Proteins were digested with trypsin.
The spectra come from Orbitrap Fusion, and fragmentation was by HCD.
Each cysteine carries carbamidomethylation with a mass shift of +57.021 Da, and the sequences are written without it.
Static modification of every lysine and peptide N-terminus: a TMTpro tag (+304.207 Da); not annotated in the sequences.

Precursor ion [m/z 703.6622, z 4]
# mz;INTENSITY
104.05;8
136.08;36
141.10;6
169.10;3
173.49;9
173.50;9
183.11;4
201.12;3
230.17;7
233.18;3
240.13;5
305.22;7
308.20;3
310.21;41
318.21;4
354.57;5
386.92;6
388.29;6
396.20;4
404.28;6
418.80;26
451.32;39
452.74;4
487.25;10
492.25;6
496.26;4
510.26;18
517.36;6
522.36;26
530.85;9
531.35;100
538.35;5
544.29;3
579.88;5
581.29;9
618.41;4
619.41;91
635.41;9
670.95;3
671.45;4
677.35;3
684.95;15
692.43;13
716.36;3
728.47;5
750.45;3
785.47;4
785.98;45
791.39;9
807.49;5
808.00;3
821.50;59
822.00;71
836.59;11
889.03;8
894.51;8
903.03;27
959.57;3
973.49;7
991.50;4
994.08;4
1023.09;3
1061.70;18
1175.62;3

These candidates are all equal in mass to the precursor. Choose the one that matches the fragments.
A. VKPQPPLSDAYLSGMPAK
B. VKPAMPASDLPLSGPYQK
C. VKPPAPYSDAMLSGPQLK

Chosen: A (VKPQPPLSDAYLSGMPAK).

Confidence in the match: firm, 99%
Peak labels: 451.32 y1, 522.36 y2, 619.41 y3, 310.21 y3²⁺, 750.45 y4, 894.51 y6, 404.28 b1, 836.59 b2, 418.80 b2²⁺, 1061.70 b4, 531.35 b4²⁺, 579.88 b5²⁺, 684.95 b7²⁺, 728.47 b8²⁺, 785.98 b9²⁺, 821.50 b10²⁺, 903.03 b11²⁺, 959.57 b12²⁺, 994.08 b13-H2O²⁺, 1023.09 b14-NH3²⁺, 141.10 internal PA-CO, 169.10 internal PA, 183.11 internal LS-H2O, 201.12 internal LS, 308.20 internal PPL, 510.26 internal PPLSD, 581.29 internal PPLSDA, 104.05 imm. M, 136.08 imm. Y, 305.22 cleaved tag, 822.00 b10²⁺ isotope